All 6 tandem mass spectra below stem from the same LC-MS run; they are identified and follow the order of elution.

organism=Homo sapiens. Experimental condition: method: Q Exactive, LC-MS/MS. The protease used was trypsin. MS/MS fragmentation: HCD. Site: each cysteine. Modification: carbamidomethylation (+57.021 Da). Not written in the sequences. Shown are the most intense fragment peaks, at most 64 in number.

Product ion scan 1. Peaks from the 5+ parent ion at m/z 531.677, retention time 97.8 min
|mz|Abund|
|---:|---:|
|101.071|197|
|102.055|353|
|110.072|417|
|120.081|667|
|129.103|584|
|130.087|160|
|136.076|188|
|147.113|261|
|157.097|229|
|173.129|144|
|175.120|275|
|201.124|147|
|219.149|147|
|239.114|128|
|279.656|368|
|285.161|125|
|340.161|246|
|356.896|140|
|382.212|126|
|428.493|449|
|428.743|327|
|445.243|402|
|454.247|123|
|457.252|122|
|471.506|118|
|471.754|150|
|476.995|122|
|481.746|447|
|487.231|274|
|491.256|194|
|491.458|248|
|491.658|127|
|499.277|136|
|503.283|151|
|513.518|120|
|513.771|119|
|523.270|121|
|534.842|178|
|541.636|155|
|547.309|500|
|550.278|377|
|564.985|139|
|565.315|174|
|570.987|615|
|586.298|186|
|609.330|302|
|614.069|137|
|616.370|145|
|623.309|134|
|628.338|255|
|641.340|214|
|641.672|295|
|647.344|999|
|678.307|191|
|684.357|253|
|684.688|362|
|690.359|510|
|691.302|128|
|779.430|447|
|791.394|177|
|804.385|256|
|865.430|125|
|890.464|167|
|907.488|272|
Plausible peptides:
1. TTHFVEGGDAGNREDQINRLIRR | 90%
Elemental formula: C110H180N40O37
Monoisotopic mass: 2653.3433 Da
Neutral mass: 2653.349 Da
Fragment matches:
- 175.120: y1
- 534.842: y8^2
- 356.896: y8^3
- 547.309: y13^3
- 570.987: y14^3
- 609.330: y15^3
- 628.338: y16^3
- 647.344: y17^3
- 690.359: y18^3
- 491.256: y21^5
- 340.161: b3
- 487.231: b4
- 586.298: b5
- 101.071: imm(Q)
- 102.055: imm(E)
- 110.072: imm(H)
- 120.081: imm(F)
- 491.458: y21^5 isotope
- 491.658: y21^5 2nd isotope

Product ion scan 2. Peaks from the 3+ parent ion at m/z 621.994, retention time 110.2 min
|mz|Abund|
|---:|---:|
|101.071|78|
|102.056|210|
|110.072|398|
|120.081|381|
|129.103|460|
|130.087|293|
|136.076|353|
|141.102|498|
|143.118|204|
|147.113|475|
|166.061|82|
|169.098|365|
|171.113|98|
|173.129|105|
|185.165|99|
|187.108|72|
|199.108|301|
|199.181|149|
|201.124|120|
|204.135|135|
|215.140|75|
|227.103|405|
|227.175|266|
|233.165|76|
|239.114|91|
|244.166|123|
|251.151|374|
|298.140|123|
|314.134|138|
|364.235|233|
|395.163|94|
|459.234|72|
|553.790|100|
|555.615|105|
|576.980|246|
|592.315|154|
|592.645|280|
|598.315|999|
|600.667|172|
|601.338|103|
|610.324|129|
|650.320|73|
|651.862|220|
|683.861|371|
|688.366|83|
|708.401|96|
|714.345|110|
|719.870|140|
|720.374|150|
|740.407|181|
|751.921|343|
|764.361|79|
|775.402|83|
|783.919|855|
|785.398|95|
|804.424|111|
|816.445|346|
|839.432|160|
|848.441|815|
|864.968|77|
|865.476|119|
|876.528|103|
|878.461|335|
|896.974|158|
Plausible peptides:
1. APESLFLLEEM(+15.99)RERK | 99%
Elemental formula: C81H134N22O26S
Monoisotopic mass: 1862.9560 Da
Neutral mass: 1862.960 Da
Fragment matches:
- 147.113: y1
- 553.790: y8^2
- 610.324: y9^2
- 683.861: y10^2
- 740.407: y11^2
- 783.919: y12^2
- 848.441: y13^2
- 896.974: y14^2
- 598.315: y14^3
- 169.098: b2
- 298.140: b3
- 129.103: y1-H2O
- 130.087: y1-NH3
- 651.862: y10-CH4SO^2
- 708.401: y11-CH4SO^2
- 751.921: y12-CH4SO^2
- 775.402: y12-NH3^2
- 816.445: y13-CH4SO^2
- 839.432: y13-H2O^2
- 864.968: y14-CH4SO^2
- 141.102: a2
- 314.134: internal-PES
- 102.056: imm(E)
- 120.081: imm(F)
- 865.476: y14-CH4SO^2 isotope

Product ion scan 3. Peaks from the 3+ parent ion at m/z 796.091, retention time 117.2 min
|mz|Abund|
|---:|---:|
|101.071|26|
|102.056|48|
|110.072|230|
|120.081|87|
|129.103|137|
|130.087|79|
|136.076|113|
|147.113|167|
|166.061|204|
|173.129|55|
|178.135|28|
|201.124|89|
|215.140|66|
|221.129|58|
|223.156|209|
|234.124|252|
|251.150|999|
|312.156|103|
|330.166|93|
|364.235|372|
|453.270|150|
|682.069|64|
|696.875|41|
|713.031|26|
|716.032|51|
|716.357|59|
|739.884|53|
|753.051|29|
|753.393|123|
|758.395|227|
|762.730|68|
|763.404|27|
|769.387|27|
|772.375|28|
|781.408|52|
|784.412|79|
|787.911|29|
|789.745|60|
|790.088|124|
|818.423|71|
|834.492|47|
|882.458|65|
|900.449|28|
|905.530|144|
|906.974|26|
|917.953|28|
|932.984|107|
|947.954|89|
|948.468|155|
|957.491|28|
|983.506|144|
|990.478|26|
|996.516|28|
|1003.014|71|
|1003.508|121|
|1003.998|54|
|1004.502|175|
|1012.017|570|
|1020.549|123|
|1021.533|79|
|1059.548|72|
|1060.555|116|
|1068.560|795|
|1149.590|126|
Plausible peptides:
1. LHLGTTQNSLTEADFRELGRK | 90%
Elemental formula: C102H168N32O34
Monoisotopic mass: 2385.2401 Da
Neutral mass: 2385.251 Da
Fragment matches:
- 147.113: y1
- 905.530: y7
- 453.270: y7^2
- 818.423: y14^2
- 882.458: y15^2
- 932.984: y16^2
- 983.506: y17^2
- 1012.017: y18^2
- 1068.560: y19^2
- 758.395: y20^3
- 251.150: b2
- 364.235: b3
- 129.103: y1-H2O
- 130.087: y1-NH3
- 1003.014: y18-H2O^2
- 1003.508: y18-NH3^2
- 1059.548: y19-H2O^2
- 1149.590: b11-NH3
- 948.468: b17-H2O^2
- 223.156: a2
- 790.088: prec-H2O^3
- 173.129: internal-SL-CO
- 201.124: internal-SL
- 215.140: internal-LT
- 101.071: imm(Q)
- 102.056: imm(E)
- 110.072: imm(H)
- 120.081: imm(F)

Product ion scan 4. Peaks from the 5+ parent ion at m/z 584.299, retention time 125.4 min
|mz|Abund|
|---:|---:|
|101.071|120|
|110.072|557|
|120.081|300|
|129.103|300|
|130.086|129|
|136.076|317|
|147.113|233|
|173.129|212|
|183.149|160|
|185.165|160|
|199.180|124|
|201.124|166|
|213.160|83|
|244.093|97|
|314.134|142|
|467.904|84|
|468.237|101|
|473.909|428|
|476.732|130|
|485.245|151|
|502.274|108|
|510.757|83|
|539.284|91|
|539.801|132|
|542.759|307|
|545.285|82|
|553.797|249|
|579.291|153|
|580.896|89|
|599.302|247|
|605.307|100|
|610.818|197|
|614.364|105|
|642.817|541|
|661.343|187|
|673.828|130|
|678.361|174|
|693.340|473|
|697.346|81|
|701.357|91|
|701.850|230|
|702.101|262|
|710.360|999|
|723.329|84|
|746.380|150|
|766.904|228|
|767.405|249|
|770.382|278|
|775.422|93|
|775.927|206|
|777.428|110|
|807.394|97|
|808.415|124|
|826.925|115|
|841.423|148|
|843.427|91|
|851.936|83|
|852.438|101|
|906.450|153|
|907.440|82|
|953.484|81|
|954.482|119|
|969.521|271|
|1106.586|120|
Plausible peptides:
1. LLRFQSSHHPTDITSLDQYVERM(+15.99)K | 99%
Elemental formula: C127H201N37O40S
Monoisotopic mass: 2916.4552 Da
Neutral mass: 2916.459 Da
Fragment matches:
- 147.113: y1
- 579.291: y4
- 678.361: y5
- 841.423: y6
- 485.245: y7^2
- 542.759: y8^2
- 599.302: y9^2
- 642.817: y10^2
- 693.340: y11^2
- 807.394: y13^2
- 906.450: y15^2
- 969.521: b8
- 1106.586: b9
- 553.797: b9^2
- 710.360: b12^2
- 473.909: b12^3
- 766.904: b13^2
- 545.285: b14^3
- 129.103: y1-H2O
- 130.086: y1-NH3
- 614.364: y5-CH4SO
- 777.428: y6-CH4SO
- 476.732: y7-NH3^2
- 510.757: y8-CH4SO^2
- 610.818: y10-CH4SO^2
- 661.343: y11-CH4SO^2
- 701.357: b12-H2O^2
- 701.850: b12-NH3^2
- 808.415: b14-H2O^2
- 851.936: b15-H2O^2
- 199.180: a2
- 580.896: prec-NH3^5
- 173.129: internal-SL-CO
- 201.124: internal-SL
- 244.093: internal-DQ
- 314.134: internal-PTD
- 101.071: imm(Q)
- 110.072: imm(H)
- 120.081: imm(F)
- 136.076: imm(Y)
- 767.405: b13^2 isotope
- 852.438: b15-H2O^2 isotope

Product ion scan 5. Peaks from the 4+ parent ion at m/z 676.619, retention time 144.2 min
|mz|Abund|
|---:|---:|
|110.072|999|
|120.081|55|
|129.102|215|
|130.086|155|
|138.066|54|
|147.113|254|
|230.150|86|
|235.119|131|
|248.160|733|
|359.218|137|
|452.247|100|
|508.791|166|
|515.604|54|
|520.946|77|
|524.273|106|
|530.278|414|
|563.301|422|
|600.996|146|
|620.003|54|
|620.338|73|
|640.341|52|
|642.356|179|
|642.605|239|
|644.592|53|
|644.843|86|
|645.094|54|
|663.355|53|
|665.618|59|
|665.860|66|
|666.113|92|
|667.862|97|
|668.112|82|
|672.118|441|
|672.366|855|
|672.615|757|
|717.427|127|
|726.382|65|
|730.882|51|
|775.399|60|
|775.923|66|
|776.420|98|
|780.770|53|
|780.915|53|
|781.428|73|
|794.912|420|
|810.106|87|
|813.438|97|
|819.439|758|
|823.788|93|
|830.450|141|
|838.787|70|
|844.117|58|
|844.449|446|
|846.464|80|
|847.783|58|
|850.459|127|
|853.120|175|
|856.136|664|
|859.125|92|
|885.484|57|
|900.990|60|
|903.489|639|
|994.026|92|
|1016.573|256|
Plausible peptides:
1. HPEAIRAVREEATQVLGEARLETK | 99%
Elemental formula: C115H195N37O38
Monoisotopic mass: 2702.4464 Da
Neutral mass: 2702.447 Da
Fragment matches:
- 147.113: y1
- 248.160: y2
- 717.427: y6
- 359.218: y6^2
- 846.464: y7
- 903.489: y8
- 452.247: y8^2
- 1016.573: y9
- 508.791: y9^2
- 780.770: y21^3
- 823.788: y22^3
- 856.136: y23^3
- 642.356: y23^4
- 235.119: b2
- 644.843: b11^2
- 730.882: b13^2
- 794.912: b14^2
- 530.278: b14^3
- 844.449: b15^2
- 563.301: b15^3
- 900.990: b16^2
- 600.996: b16^3
- 620.003: b17^3
- 994.026: b18^2
- 776.420: b21^3
- 819.439: b22^3
- 853.120: b23^3
- 129.102: y1-H2O
- 130.086: y1-NH3
- 230.150: y2-H2O
- 885.484: y8-H2O
- 672.118: prec-H2O^4
- 672.366: prec-NH3^4
- 110.072: imm(H)
- 620.338: b17^3 isotope
- 642.605: y23^4 isotope
- 672.615: prec-NH3^4 isotope

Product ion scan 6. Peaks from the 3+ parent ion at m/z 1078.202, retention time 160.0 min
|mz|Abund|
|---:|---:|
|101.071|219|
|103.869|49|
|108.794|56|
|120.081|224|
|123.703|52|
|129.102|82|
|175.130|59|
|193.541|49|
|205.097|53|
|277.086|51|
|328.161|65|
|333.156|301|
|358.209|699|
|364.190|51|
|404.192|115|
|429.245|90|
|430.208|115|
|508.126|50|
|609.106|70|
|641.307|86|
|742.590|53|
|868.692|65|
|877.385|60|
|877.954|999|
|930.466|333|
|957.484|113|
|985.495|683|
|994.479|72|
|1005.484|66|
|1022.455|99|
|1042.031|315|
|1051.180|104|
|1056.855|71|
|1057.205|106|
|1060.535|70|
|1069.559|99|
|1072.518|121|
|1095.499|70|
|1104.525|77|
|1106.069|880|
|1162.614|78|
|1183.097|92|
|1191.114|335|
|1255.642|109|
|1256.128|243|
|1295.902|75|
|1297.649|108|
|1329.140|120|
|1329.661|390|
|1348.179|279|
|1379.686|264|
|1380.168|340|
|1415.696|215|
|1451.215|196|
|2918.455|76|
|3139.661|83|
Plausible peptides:
1. FGQAATM(+15.99)EGIGAIGGTPPAFNRAAPGAEFAPNK | 90%
Elemental formula: C143H218N40O44S
Monoisotopic mass: 3231.5771 Da
Neutral mass: 3231.584 Da
Fragment matches:
- 358.209: y3
- 429.245: y4
- 930.466: y9
- 877.954: y17^2
- 985.495: y20^2
- 1042.031: y21^2
- 1106.069: y23^2
- 1162.614: y24^2
- 1191.114: y25^2
- 1255.642: y26^2
- 1379.686: y28^2
- 205.097: b2
- 333.156: b3
- 404.192: b4
- 1022.455: b10
- 1329.140: b28^2
- 129.102: y1-H2O
- 1072.518: prec-NH3^3
- 277.086: internal-M(+15.99)E
- 328.161: internal-GQAA
- 430.208: internal-PAFN
- 101.071: imm(Q)
- 120.081: imm(F)